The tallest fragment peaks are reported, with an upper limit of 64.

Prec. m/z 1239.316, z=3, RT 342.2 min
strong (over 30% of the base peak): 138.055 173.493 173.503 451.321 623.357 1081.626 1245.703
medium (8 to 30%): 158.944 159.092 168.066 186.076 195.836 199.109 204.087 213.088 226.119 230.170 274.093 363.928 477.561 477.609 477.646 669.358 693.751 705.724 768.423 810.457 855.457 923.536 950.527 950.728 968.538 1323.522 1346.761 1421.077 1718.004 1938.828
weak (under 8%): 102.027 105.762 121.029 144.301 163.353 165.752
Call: [TMTpro]-SNYVSLLPDVYDWPESSLTPPQITEEK[TMTpro] - strong
Modified residues: a TMTpro tag on the N-terminus and a TMTpro tag on K27
Chemical formula: C157[13C]14H261N33[15N]4O54
Matched intensity: 46%
Backbone bonds with an ion: 10 of 26
Protein: NAD-dependent malic enzyme, mitochondrial (Me2, Q99KE1)
Order not shown by the fragments: S1-Y3, P8-L18, P20-Q22, T24-E26
Assigned peaks: {"159.092": "Imm-W", "199.109": "int TP", "213.088": "int PD", "226.119": "int PQ", "451.321": "y1", "623.357": "y8++", "669.358": "b3", "768.423": "b4", "810.457": "y4", "855.457": "b5", "923.536": "y5", "950.527": "b6-H2O", "968.538": "b6", "1081.626": "b7", "1245.703": "y8", "1346.761": "y9"}

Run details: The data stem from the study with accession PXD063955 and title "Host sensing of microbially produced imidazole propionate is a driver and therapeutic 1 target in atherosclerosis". Species: Mus musculus. Digestion was done with trypsin. Fragmentation by HCD; spectra measured on Orbitrap Fusion.